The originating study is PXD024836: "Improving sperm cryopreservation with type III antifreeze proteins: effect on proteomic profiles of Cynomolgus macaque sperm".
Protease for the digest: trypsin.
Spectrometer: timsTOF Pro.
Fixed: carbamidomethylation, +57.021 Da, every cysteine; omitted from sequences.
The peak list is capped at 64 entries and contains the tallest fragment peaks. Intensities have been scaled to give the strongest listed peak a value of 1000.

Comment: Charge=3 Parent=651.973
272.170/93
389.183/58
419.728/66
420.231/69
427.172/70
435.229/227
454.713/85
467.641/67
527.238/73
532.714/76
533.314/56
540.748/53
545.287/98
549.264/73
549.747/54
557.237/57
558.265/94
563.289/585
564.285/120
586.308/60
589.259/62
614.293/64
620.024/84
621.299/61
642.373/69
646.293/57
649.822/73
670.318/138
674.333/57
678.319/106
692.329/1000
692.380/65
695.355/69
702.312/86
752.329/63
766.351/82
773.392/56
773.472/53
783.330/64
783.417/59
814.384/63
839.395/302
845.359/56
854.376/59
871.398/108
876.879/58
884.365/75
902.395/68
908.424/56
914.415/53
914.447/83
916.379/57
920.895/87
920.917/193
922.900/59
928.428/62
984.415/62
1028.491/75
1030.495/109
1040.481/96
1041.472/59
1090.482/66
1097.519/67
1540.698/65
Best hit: LTNFHGLMNSFEQYPR
Assignment confidence: firm
Other candidates: none in contention
PTMs: none
Formula: C88H128N24O25S
Monoisotopic mass: 1952.9203 Da
Precursor neutral mass: 1952.897 Da
Ions assigned:
692.329,y5
563.289,y4
839.395,y6
435.229,y3
920.917,y15^2
670.318,b6
1040.481,y8
558.265,b10^2
272.170,y2
454.713,y7-H2O^2
914.447,b8
1028.491,b9
549.264,b10-H2O^2
1097.519,b10-H2O
783.417,b7
646.293,precursor-NH3^3
908.424,y7-H2O
549.747,b10-NH3^2